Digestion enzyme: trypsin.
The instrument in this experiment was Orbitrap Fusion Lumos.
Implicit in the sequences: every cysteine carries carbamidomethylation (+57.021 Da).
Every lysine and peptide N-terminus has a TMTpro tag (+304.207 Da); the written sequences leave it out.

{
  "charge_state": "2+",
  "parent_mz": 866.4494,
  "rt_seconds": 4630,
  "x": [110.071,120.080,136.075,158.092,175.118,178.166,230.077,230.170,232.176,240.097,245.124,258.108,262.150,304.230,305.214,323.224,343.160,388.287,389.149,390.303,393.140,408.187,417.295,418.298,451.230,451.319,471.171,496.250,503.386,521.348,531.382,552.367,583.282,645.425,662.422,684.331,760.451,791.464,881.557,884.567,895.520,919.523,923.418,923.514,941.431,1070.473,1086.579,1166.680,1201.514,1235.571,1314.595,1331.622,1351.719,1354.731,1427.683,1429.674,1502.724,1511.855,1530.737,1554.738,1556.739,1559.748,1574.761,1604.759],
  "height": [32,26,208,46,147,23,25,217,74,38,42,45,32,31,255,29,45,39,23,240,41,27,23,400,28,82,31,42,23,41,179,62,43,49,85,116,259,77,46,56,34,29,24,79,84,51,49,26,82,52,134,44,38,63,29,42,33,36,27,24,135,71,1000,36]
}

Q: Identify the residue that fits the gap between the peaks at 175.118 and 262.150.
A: The interval measures 87.032 and matches serine (S), residue mass 87.032.

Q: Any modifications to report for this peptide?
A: No modification to report.

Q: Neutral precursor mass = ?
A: (m/z − 1.00728) × 2 = 1730.884 Da.

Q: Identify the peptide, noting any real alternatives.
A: LLMEQETSAYSR, confident

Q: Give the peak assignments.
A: 175.118 y1, 262.150 y2, 496.250 y4, 583.282 y5, 684.331 y6, 941.431 y8, 1070.473 y9, 1201.514 y10, 1314.595 y11, 418.298 b1, 531.382 b2, 662.422 b3, 791.464 b4, 919.523 b5, 158.092 y1-NH3, 245.124 y2-NH3, 408.187 y3-NH3, 923.418 y8-H2O, 390.303 a1, 503.386 a2, 389.149 int. MEQ, 136.075 Imm-Y, 305.214 tag ion